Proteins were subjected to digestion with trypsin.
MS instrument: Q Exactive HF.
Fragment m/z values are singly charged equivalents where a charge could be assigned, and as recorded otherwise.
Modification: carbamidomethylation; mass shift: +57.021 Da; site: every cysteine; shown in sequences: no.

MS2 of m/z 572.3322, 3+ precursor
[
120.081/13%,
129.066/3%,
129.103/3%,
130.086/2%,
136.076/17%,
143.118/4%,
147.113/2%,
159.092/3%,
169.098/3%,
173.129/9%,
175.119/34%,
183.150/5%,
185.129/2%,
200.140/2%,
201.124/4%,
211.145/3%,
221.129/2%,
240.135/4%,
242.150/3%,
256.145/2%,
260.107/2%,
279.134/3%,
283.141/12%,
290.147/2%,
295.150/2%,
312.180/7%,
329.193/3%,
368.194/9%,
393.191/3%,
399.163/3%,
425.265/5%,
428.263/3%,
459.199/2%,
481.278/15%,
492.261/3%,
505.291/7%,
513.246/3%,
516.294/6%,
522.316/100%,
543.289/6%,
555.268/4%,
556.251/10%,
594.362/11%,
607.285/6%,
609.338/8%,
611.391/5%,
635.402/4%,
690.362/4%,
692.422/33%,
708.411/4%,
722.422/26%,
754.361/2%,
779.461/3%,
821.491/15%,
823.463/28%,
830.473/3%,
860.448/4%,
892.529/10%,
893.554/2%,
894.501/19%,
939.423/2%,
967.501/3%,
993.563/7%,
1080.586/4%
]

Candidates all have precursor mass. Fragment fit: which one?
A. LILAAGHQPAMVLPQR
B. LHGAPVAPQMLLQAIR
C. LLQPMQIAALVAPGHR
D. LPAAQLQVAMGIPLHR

D, i.e. LPAAQLQVAMGIPLHR. b and y ions that find a matching peak: 1 for A, 1 for B, 2 for C and 16 for D.

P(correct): 0.99
Marked peaks: y4 (522.316), y1 (175.119), y6 (692.422), y7 (823.463), b7 (722.422), y8 (894.501), b8 (821.491), b5 (481.278), b6 (594.362), b9 (892.529), internal PAAQ (368.194), internal PAAQLQ (609.338), y9 (993.563), y2 (312.180), y4-NH3 (505.291), y3 (425.265), a2 (183.150), b11 (1080.586), y5 (635.402), internal PAA (240.135), internal QL (242.150), internal PA (169.098), b2 (211.145), internal AMG (260.107), y2-NH3 (295.150)